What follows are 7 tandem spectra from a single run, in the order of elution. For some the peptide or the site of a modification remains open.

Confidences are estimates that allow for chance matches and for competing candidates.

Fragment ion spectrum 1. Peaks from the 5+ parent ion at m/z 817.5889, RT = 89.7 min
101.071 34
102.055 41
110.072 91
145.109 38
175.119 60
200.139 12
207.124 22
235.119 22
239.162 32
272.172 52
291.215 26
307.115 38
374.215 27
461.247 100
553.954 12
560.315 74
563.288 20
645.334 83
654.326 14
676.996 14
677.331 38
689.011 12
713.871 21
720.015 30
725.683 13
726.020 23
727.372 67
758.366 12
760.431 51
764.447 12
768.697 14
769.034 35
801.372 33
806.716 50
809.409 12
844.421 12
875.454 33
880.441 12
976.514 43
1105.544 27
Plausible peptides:
* (+144.10)-TGGIGDSRPPSFHPHASGGSQENLDNDTETDSLVSAQR isolated at M+3, 0.70
* (+144.10)-TGGIGDSRPPSFHPHASGGSQEN(+0.98)LDNDTETDSLVSAQR isolated at M+2, 0.10
* (+144.10)-TGGIGDSRPPSFHPHASGGSQENLDN(+0.98)DTETDSLVSAQR isolated at M+2, 0.05
The extra dalton could be deamidation or an isotope peak.
Identified fragments (top candidate):
101.071 34 Imm-Q
102.055 41 Imm-E
110.072 91 Imm-H
145.109 38 intact tag
175.119 60 y1
200.139 12 ?
207.124 22 internal HP-CO
235.119 22 internal HP
239.162 32 ?
272.172 52 ?
291.215 26 ?
307.115 38 ?
374.215 27 y3
461.247 100 y4
553.954 12 ?
560.315 74 y5
563.288 20 b15 3+
645.334 83 b6
654.326 14 ?
676.996 14 ?
677.331 38 ?
689.011 12 ?
713.871 21 ?
720.015 30 ?
725.683 13 b21 3+
726.020 23 b21 3+ isotope
727.372 67 b13 2+
758.366 12 ?
760.431 51 y7
764.447 12 ?
768.697 14 b22 3+
769.034 35 b22 3+ isotope
801.372 33 ?
806.716 50 b23 3+
809.409 12 ?
844.421 12 b15 2+
875.454 33 y8
880.441 12 ?
976.514 43 y9
1105.544 27 y10

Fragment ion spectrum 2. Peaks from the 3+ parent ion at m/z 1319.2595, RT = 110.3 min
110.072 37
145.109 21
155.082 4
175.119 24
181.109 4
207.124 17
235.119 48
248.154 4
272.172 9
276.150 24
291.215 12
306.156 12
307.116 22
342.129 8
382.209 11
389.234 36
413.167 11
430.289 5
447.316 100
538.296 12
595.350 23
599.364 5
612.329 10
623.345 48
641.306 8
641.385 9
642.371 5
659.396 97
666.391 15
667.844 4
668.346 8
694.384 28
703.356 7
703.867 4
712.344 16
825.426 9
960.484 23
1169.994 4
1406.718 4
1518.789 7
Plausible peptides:
* (+144.10)-MLPHAPGVQMQAIPEDAVHEDS(+79.97)GDEDGEDPDK(+144.10)R isolated at M+2, 0.85
Identified fragments:
110.072 37 Imm-H
145.109 21 intact tag
155.082 4 internal PG
175.119 24 y1
181.109 4 ?
207.124 17 internal PH-CO
235.119 48 internal PH
248.154 4 a1
272.172 9 ?
276.150 24 b1
291.215 12 ?
306.156 12 internal PHA
307.116 22 ?
342.129 8 internal PED
382.209 11 internal PGVQ
389.234 36 b2
413.167 11 internal PEDA
430.289 5 y2-NH3
447.316 100 y2
538.296 12 b9 2+
595.350 23 a4
599.364 5 ?
612.329 10 ?
623.345 48 b4
641.306 8 internal PGVQMQ
641.385 9 y4-H2O
642.371 5 y4-NH3
659.396 97 y4
666.391 15 a5
667.844 4 b11 2+
668.346 8 b11 2+ isotope
694.384 28 b5
703.356 7 ?
703.867 4 ?
712.344 16 ?
825.426 9 ?
960.484 23 y7
1169.994 4 ?
1406.718 4 ?
1518.789 7 ?

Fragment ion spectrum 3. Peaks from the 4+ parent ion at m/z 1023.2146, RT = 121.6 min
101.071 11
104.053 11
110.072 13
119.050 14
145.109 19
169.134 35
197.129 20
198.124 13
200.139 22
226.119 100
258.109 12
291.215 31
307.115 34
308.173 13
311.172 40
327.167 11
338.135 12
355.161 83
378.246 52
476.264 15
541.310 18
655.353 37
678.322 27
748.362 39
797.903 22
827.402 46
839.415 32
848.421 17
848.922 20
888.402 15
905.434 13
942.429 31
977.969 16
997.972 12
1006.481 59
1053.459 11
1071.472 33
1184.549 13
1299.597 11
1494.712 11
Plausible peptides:
* (+144.10)-YVS(+79.97)SDGTEK(+144.10)EEVTMQGMPQEPVNIEDGDNYSK(+144.10) isolated at M+1, 0.75
* (+144.10)-YVSS(+79.97)DGTEK(+144.10)EEVTMQGMPQEPVNIEDGDNYSK(+144.10) isolated at M+1, 0.10
These differ only in where the modification sits.
Identified fragments (top candidate):
101.071 11 Imm-Q
104.053 11 Imm-M
110.072 13 ?
119.050 14 ?
145.109 19 intact tag
169.134 35 internal PV-CO
197.129 20 internal PV
198.124 13 internal PQ-CO
200.139 22 ?
226.119 100 internal PQ
258.109 12 internal QE
291.215 31 y1
307.115 34 ?
308.173 13 b1
311.172 40 internal PVN
327.167 11 ?
338.135 12 ?
355.161 83 internal PQE
378.246 52 y2
476.264 15 b3-H3PO4
541.310 18 y3
655.353 37 y4
678.322 27 b5-H3PO4
748.362 39 b11-H3PO4 2+
797.903 22 ?
827.402 46 y6
839.415 32 ?
848.421 17 b13-H3PO4 2+
848.922 20 b13-H3PO4 2+ isotope
888.402 15 b13-H2O 2+
905.434 13 ?
942.429 31 y7
977.969 16 b15-H3PO4 2+
997.972 12 ?
1006.481 59 b16-H3PO4 2+
1053.459 11 y8-H2O
1071.472 33 y8
1184.549 13 y9
1299.597 11 ?
1494.712 11 y12

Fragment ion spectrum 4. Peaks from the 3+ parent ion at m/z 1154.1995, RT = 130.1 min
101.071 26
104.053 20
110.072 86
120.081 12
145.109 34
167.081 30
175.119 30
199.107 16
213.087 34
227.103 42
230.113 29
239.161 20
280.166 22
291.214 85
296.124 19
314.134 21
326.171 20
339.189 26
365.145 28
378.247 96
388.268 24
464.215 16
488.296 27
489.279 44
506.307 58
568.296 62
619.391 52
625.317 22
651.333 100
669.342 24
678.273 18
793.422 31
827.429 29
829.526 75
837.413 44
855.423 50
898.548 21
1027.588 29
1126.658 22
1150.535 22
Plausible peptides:
* (+144.10)-GHTQTWPDTSS(+79.97)PEVMQTQVES(+79.97)PLLQSK(+144.10) isolated at M+1, 0.60
* (+144.10)-GHTQTWPDTS(+79.97)SPEVMQTQVES(+79.97)PLLQSK(+144.10) isolated at M+1, 0.10
* (+144.10)-GHTQTWPDT(+79.97)SSPEVMQTQVES(+79.97)PLLQSK(+144.10) isolated at M+1, 0.10
* (+144.10)-GHTQTWPDTSSPEVMQT(+79.97)QVES(+79.97)PLLQSK(+144.10) isolated at M+1, 0.05
These differ only in where the modification sits.
Identified fragments (top candidate):
101.071 26 Imm-Q
104.053 20 Imm-M
110.072 86 Imm-H
120.081 12 ?
145.109 34 intact tag
167.081 30 ?
175.119 30 ?
199.107 16 internal PE-CO
213.087 34 internal PD
227.103 42 internal PE
230.113 29 internal TQ
239.161 20 ?
280.166 22 ?
291.214 85 y1
296.124 19 internal PDT-H2O
314.134 21 internal PDT
326.171 20 b5-H2O 2+
339.189 26 b2
365.145 28 ?
378.247 96 y2
388.268 24 ?
464.215 16 ?
488.296 27 y3-H2O
489.279 44 y3-NH3
506.307 58 y3
568.296 62 b4
619.391 52 y4
625.317 22 ?
651.333 100 b5-H2O
669.342 24 b5
678.273 18 ?
793.422 31 ?
827.429 29 a6
829.526 75 y6
837.413 44 b6-H2O
855.423 50 b6
898.548 21 y7-H3PO4
1027.588 29 y8-H3PO4
1126.658 22 y9-H3PO4
1150.535 22 b9-H2O

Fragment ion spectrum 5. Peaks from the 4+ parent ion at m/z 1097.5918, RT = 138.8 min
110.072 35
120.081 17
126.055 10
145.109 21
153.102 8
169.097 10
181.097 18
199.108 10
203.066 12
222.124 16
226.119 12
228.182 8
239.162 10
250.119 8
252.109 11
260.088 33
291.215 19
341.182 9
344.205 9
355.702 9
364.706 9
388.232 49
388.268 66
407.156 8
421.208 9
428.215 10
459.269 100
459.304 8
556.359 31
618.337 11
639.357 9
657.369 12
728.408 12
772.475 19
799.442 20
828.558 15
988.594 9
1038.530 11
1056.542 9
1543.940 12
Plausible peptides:
* (+144.10)-ATAAPTAASST(+79.97)PPPEGATPQPGVHNLPVPTLFGTVK(+144.10)PAPK(+144.10) isolated at M+2, 0.40
* (+144.10)-ATAAPTAASS(+79.97)TPPPEGATPQPGVHNLPVPTLFGTVK(+144.10)PAPK(+144.10) isolated at M+2, 0.20
* (+144.10)-ATAAPTAASSTPPPEGAT(+79.97)PQPGVHNLPVPTLFGTVK(+144.10)PAPK(+144.10) isolated at M+2, 0.15
* (+144.10)-ATAAPTAAS(+79.97)STPPPEGATPQPGVHNLPVPTLFGTVK(+144.10)PAPK(+144.10) isolated at M+2, 0.15
These differ only in where the modification sits.
Identified fragments (top candidate):
110.072 35 Imm-H
120.081 17 Imm-F
126.055 10 ?
145.109 21 intact tag
153.102 8 ?
169.097 10 internal AP
181.097 18 internal PT-H2O
199.108 10 internal PT
203.066 12 ?
222.124 16 ?
226.119 12 internal PQ
228.182 8 ?
239.162 10 ?
250.119 8 ?
252.109 11 internal HN
260.088 33 ?
291.215 19 y1
341.182 9 internal TAAP
344.205 9 ?
355.702 9 ?
364.706 9 ?
388.232 49 b3
388.268 66 y2
407.156 8 ?
421.208 9 internal PPPE
428.215 10 internal PTAAS
459.269 100 b4
459.304 8 y3
556.359 31 y4
618.337 11 internal PGVHNL
639.357 9 b6-H2O
657.369 12 b6
728.408 12 b7
772.475 19 y12 2+
799.442 20 b8
828.558 15 y5
988.594 9 ?
1038.530 11 ?
1056.542 9 b11-H3PO4
1543.940 12 y12

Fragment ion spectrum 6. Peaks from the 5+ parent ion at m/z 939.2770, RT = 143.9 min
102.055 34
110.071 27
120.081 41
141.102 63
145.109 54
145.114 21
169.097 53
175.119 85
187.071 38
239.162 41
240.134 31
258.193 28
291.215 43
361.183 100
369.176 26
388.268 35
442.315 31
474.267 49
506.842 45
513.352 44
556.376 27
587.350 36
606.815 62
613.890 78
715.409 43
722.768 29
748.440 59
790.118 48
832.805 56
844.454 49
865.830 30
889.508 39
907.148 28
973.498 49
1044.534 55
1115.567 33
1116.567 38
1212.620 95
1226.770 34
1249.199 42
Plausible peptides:
* (+144.10)-IALALNK(+144.10)VDGPDVALK(+144.10)DSDQVAQSDGEES(+79.97)PAAEEQLLGER isolated at M+2, 0.65
* (+144.10)-IALALNK(+144.10)VDGPDVALK(+144.10)DSDQVAQS(+79.97)DGEESPAAEEQLLGER isolated at M+2, 0.15
* (+144.10)-IALALNK(+144.10)VDGPDVALK(+144.10)DS(+79.97)DQVAQSDGEESPAAEEQLLGER isolated at M+2, 0.10
These differ only in where the modification sits.
Identified fragments (top candidate):
102.055 34 Imm-E
110.071 27 ?
120.081 41 ?
141.102 63 internal PA-CO
145.109 54 intact tag
145.114 21 ?
169.097 53 internal PA
175.119 85 y1
187.071 38 internal GE
239.162 41 ?
240.134 31 internal PAA
258.193 28 b1
291.215 43 ?
361.183 100 y3
369.176 26 internal VDGP
388.268 35 ?
442.315 31 b3
474.267 49 y4
506.842 45 b7 2+
513.352 44 b4
556.376 27 b8 2+
587.350 36 y5
606.815 62 y11 2+
613.890 78 b9 2+
715.409 43 y6
722.768 29 b17 3+
748.440 59 b12 2+
790.118 48 b19 3+
832.805 56 b20 3+
844.454 49 y7
865.830 30 b21 3+
889.508 39 b22 3+
907.148 28 ?
973.498 49 y8
1044.534 55 y9
1115.567 33 y10
1116.567 38 y10 isotope
1212.620 95 y11
1226.770 34 b9
1249.199 42 ?

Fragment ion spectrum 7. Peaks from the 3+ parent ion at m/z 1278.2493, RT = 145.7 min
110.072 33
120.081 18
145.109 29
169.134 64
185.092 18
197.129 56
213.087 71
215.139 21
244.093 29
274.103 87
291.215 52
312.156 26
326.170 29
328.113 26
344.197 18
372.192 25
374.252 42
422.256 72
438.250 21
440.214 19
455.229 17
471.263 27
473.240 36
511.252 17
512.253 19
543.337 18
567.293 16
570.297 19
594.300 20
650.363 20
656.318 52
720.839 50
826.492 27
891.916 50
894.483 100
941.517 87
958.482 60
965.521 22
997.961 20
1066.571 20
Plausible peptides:
* (+144.10)-LERSPVDES(+79.97)GDEVQDPDVPVENATAPFFEM(+15.99)K(+144.10) isolated at M+1, 0.90
Identified fragments:
110.072 33 ?
120.081 18 Imm-F
145.109 29 intact tag
169.134 64 ?
185.092 18 ?
197.129 56 ?
213.087 71 ?
215.139 21 ?
244.093 29 ?
274.103 87 ?
291.215 52 y1
312.156 26 internal PVD
326.170 29 internal PVE
328.113 26 internal DPD
344.197 18 ?
372.192 25 ?
374.252 42 y2-CH4SO
422.256 72 ?
438.250 21 y2
440.214 19 internal VQDP
455.229 17 ?
471.263 27 b7 2+
473.240 36 ?
511.252 17 internal PVENA
512.253 19 internal PVENA isotope
543.337 18 b3
567.293 16 y3
570.297 19 b9-H3PO4 2+
594.300 20 ?
650.363 20 y4-CH4SO
656.318 52 b11-H3PO4 2+
720.839 50 b12-H3PO4 2+
826.492 27 b6
891.916 50 b15-H3PO4 2+
894.483 100 y6-CH4SO
941.517 87 b7
958.482 60 y6
965.521 22 y7-CH4SO
997.961 20 b17-H3PO4 2+
1066.571 20 y8-CH4SO

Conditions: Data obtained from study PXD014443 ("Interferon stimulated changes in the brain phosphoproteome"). Material from Mus musculus was analysed. Recorded for this sample: material: primary astrocytes; extract: singly phosphorylated peptides; fraction: 2. Enzyme: trypsin. The measurements were made on Q Exactive.